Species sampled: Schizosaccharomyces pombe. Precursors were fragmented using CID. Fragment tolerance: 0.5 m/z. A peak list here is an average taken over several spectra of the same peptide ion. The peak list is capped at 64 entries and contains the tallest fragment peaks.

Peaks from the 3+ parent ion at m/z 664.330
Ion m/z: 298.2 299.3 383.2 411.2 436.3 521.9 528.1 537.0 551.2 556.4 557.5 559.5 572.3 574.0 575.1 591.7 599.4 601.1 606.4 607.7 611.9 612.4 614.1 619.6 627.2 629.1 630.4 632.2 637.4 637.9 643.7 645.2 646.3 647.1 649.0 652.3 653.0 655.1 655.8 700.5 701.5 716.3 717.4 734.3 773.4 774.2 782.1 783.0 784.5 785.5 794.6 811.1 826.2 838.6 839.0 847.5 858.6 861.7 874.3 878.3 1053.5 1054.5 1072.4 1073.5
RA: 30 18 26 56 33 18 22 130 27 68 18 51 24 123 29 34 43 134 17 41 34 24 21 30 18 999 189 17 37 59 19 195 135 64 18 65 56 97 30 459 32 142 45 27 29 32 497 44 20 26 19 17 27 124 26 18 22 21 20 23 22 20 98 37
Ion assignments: 1072.4 y9, 537.0 y9++, 601.1 y10++, 700.5 y13++, 782.1 y14++, 838.6 y15++, 734.3 b6, 637.4 b11++, 858.6 b15++, 630.4 y5-NH3, 298.2 b2-H2O, 411.2 b3-H2O, 645.2 b5-H2O, 716.3 b6-H2O, 717.4 b6-H2O isotope, 1073.5 y9 isotope
Best match: EWIYAAGKPQEAEIEEK (prob. 99%)
Theoretical neutral mass: 1989.9684 Da
Share of listed intensity explained: 45%
Order taken from the database: E1-W2, P9-E11, A12-E15, E16-K17